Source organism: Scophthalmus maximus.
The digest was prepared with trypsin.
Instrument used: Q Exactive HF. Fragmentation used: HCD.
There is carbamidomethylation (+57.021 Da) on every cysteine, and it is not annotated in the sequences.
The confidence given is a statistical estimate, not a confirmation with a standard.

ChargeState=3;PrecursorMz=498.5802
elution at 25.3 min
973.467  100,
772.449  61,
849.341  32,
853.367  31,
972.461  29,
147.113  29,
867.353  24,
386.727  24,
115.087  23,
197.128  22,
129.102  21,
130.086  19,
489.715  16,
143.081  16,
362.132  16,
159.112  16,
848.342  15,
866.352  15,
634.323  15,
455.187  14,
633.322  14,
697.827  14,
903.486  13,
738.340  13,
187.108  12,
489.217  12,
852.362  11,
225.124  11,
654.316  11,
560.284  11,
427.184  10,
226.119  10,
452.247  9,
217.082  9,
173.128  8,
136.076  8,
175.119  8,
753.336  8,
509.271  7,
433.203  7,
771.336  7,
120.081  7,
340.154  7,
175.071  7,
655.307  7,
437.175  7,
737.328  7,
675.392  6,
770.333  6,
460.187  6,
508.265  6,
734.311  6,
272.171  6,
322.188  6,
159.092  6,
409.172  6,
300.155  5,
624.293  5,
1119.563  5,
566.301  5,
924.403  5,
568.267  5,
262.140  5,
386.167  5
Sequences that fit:
#1 VSGMSEMPGAFKPR (99%)
Molecular formula: C64H104N18O19S2; Calculated mass: 1492.7167 Da; Backbone bonds with an ion: 8 of 13; Order not fixed by the main ion series: G3-M4, S5-E6, G9-K12
Fragment ions: [(120.081, "imm F"), (159.112, "a2"), (175.119, "y1"), (187.108, "b2"), (226.119, "b3-H2O"), (272.171, "y2"), (386.727, "y7²⁺"), (452.247, "y8²⁺"), (560.284, "y10²⁺"), (654.316, "y12²⁺"), (675.392, "y6"), (697.827, "y13²⁺"), (772.449, "y7"), (903.486, "y8"), (1119.563, "y10")]